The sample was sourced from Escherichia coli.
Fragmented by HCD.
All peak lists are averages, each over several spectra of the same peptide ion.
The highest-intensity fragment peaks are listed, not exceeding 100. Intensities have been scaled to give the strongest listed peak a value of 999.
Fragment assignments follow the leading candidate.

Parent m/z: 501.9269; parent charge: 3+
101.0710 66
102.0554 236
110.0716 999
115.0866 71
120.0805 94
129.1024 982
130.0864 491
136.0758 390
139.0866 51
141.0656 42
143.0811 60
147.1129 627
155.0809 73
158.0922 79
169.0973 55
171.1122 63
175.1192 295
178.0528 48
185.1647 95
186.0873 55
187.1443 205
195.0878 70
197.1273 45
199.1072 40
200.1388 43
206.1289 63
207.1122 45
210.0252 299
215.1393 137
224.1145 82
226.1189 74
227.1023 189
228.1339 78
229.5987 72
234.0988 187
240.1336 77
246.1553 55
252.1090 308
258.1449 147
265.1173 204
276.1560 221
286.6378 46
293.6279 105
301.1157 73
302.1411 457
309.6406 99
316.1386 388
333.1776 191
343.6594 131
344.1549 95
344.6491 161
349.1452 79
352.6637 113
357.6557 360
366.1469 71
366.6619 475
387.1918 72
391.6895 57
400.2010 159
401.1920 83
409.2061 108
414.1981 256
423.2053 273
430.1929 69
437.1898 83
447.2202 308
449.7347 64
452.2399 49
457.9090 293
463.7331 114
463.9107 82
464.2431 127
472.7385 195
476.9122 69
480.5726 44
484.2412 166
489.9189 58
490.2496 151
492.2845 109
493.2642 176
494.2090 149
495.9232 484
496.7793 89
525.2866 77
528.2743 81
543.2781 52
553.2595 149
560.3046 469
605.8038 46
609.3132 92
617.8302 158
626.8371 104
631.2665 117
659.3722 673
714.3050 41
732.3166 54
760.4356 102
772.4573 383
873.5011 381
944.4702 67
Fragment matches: {"147.1129": "y(1)", "276.1560": "y(2)", "333.1776": "y(3)", "447.2202": "y(4)", "224.1145": "y(4)++", "560.3046": "y(5)", "659.3722": "y(6)", "772.4573": "y(7)", "873.5011": "y(8)", "626.8371": "y(12)++", "463.9107": "y(13)+++", "252.1090": "b(3)", "437.1898": "b(5)", "494.2090": "b(6)", "631.2665": "b(7)", "316.1386": "b(7)++", "732.3166": "b(8)", "366.6619": "b(8)++", "423.2053": "b(9)++", "944.4702": "b(10)", "472.7385": "b(10)++", "129.1024": "y(1)-H2O", "130.0864": "y(1)-NH3", "258.1449": "y(2)-H2O", "430.1929": "y(4)-NH3", "543.2781": "y(5)-NH3", "496.7793": "y(9)-H2O++", "525.2866": "y(10)-H2O++", "617.8302": "y(12)-H2O++", "234.0988": "b(3)-H2O", "714.3050": "b(8)-H2O", "357.6557": "b(8)-H2O++", "414.1981": "b(9)-H2O++", "463.7331": "b(10)-H2O++", "605.8038": "b(13)-H2O++", "495.9232": "precursor-H2O+++", "158.0922": "int(NA-CO)", "186.0873": "int(NA)", "187.1443": "int(TL-CO)", "195.0878": "int(GH)", "197.1273": "int(TL-H2O)", "200.1388": "int(IN-CO)", "215.1393": "int(TL)", "228.1339": "int(IN)", "301.1157": "int(NGE)", "102.0554": "imm. E", "110.0716": "imm. H", "464.2431": "y(13)+++ M+1"}
Likeliest peptide: GGHNAGHTLVINGEK (confidence 99%)
Modifications: none | Chemical formula: C63H102N22O21 | Source protein: Adenylosuccinate synthetase (purA, P0A7D4) | Residues: 36-50 | Organism: Escherichia coli | Stretches of unproven order: N4-A5